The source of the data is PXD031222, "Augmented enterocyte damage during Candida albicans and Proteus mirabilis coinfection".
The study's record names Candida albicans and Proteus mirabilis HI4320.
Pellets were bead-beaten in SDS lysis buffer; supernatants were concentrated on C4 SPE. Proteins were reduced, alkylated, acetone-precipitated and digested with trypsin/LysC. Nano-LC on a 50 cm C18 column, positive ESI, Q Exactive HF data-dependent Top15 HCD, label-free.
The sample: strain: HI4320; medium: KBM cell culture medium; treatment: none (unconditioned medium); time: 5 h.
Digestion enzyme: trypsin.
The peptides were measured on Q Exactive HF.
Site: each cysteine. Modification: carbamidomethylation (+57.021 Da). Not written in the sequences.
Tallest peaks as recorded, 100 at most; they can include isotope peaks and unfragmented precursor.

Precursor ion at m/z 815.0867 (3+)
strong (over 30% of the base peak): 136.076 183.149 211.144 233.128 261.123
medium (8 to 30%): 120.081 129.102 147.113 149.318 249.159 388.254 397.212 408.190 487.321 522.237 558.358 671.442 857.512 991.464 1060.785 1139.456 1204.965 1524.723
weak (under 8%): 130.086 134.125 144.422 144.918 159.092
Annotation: 120.081 [imm F], 129.102 [y1-H2O], 130.086 [y1-NH3], 136.076 [imm Y], 147.113 [y1], 159.092 [imm W], 183.149 [a2], 211.144 [b2], 233.128 [internal YP-CO], 261.123 [internal YP], 388.254 [y4], 408.190 [internal PYF], 487.321 [y5], 558.358 [y6], 671.442 [y7]
Likeliest peptide: PLYPYFNPEAEQHWIAVAGLK
Confidence: strong, 90%
Mods: none
Matched intensity: 78%
Cleavages seen: 6 of 20
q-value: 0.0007
From protein: Autotransporter (Serine protease) (PMI2341, B4F2I9)
Position in protein: 294-314
Measured neutral mass: 2442.238 Da
Residues whose order the peaks leave open: P1-L2, Y3-W14, A18-L20